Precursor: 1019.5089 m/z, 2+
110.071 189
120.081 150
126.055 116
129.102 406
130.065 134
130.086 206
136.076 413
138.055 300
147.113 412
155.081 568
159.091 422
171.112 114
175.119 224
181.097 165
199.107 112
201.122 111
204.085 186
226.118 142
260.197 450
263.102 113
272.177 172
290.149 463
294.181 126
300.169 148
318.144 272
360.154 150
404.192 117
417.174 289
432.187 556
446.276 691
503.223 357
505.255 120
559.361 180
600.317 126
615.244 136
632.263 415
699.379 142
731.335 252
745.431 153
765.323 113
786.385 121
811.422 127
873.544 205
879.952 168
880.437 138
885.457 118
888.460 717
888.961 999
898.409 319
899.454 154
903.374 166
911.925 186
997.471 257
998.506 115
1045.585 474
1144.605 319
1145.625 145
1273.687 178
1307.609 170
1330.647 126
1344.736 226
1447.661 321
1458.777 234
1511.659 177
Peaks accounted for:
| m/z | ion |
|---|---|
| 129.102 | y1-18 |
| 130.086 | y1-17 |
| 136.076 | imm. Y |
| 147.113 | y1 |
| 159.091 | imm. W |
| 226.118 | internal APG |
| 260.197 | y2 |
| 263.102 | b2 |
| 318.144 | internal PGY |
| 360.154 | b3 |
| 417.174 | b4 |
| 432.187 | internal PGYN |
| 446.276 | y3 |
| 503.223 | internal PGYNA |
| 559.361 | y4 |
| 632.263 | internal PGYNAE |
| 731.335 | b13-18^2+ |
| 745.431 | y5 |
| 765.323 | b7 |
| 811.422 | y13^2+ |
| 873.544 | y6 |
| 879.952 | y15-17^2+ |
| 888.460 | y15^2+ |
| 888.961 | y15^2+ 13C |
| 1045.585 | y8 |
| 1273.687 | y10 |
| 1344.736 | y11 |
| 1458.777 | y12 |
Candidate: (fo)-YAPGYNAEVGDKWIWLK
Est. probability: 0.90
Modified residues: formylation on the N-terminus; Molecular formula: C98H136N22O26; Calculated mass: 2036.9996 Da; Mass error: +1.8 ppm; Intensity explained: 58%; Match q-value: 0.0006; Protein's organism: Mus musculus; Neutral mass: 2037.003 Da

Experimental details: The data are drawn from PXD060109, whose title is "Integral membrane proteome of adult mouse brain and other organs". Sample species: Mus musculus. Sample conditions: genotype: wild type; material: kidney; extract: integral membrane fraction (carbonate-extracted); time: adult. The peptides come from proteins digested with trypsin.